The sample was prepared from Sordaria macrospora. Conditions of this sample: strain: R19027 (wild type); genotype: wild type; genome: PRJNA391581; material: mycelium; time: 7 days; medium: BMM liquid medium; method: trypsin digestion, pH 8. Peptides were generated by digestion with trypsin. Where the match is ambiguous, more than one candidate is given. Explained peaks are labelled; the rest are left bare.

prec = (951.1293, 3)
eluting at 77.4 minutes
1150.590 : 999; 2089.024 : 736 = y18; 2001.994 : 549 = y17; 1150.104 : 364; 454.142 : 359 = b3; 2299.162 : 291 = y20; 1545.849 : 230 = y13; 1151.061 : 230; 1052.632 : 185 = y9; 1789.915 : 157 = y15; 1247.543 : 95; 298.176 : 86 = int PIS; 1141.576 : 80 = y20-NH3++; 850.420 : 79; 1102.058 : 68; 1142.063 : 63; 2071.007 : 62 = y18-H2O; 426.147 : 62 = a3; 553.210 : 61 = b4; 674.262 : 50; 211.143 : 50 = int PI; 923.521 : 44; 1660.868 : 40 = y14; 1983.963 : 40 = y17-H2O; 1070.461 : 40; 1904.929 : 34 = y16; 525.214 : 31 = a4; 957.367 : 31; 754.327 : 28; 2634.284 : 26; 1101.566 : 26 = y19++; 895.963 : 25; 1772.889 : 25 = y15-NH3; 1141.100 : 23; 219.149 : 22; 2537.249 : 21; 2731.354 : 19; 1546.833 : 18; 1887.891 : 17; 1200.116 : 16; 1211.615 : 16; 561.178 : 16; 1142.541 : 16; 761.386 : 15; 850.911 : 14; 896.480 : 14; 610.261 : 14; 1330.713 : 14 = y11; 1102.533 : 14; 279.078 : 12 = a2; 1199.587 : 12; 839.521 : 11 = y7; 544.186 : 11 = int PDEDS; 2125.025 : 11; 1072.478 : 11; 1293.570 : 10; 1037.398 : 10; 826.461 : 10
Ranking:
  C[Pyro-carbamidomethyl]YFVPISPDEDSKYDVNPAIINRR (prob. 0.70)
Observed mass: 2850.366 Da